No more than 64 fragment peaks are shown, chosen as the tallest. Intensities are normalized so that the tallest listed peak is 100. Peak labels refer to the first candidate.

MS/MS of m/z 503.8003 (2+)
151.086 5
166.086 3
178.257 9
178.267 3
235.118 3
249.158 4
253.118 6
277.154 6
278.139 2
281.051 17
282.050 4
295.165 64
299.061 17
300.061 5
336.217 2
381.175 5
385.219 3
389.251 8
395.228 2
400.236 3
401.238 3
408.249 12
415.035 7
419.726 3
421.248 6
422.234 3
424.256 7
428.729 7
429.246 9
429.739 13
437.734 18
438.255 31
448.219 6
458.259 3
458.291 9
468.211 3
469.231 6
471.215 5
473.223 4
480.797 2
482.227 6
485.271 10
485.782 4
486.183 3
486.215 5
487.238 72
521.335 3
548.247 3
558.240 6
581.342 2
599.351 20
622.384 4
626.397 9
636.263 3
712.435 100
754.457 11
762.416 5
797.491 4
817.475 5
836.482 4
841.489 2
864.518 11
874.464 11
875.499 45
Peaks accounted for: 295.165 (y2 +YL); 408.249 (y3 +I); 521.335 (y4 +I); 622.384 (y5 +T); 864.518 (y7 +NK); 385.219 (b4); 599.351 (b6 +TI); 712.435 (b7 +I); 875.499 (b8 +Y); 438.255 (b8++); 277.154 (y2-H2O); 581.342 (b6-H2O); 429.246 (b8-H2O++); 429.739 (b8-NH3++)
Interpretation: AANKTIIYL
Reliability: very high
Mods: none
Chemical formula: C47H79N11O13
Mass error: +0.2 ppm
Intensity explained: 48%
Backbone bonds with an ion: 6 of 8
Source protein: Midasin (MDN1, Q9NU22)
Species: Homo sapiens
Neutral mass: 1005.586 Da
Stretches of unproven order: N3-K4

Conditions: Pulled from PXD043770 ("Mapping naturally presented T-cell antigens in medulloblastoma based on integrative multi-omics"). Species sampled: Homo sapiens. Sample conditions: material: brain tumor tissue; clinical group: medulloblastoma; extract: HLA class I immunoprecipitation (W6/32). Digestion enzyme: none used. Acquired on Orbitrap Fusion Lumos with CID.